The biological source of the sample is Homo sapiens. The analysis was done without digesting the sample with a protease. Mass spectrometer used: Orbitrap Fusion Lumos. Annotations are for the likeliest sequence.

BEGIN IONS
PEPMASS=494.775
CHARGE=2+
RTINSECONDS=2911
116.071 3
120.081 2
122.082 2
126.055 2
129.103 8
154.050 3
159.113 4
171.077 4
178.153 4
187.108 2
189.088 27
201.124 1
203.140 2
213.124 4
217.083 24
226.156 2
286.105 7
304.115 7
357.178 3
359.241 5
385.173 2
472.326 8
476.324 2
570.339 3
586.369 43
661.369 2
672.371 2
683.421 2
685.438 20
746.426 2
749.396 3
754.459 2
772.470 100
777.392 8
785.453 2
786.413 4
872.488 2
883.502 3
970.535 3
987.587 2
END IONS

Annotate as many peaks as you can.
203.14,y2 +IA
359.24,y3 +R
472.33,y4 +L
586.37,y5 +N
685.44,y6 +V
772.47,y7 +S
217.08,b2 +SE
304.12,b3 +S
786.41,b7
754.46,y7-H2O
883.50,y8-H2O
286.11,b3-H2O
385.17,b4-H2O
189.09,a2
159.11,int. SV-CO
187.11,int. SV

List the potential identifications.
- SESVNLRIA (99%)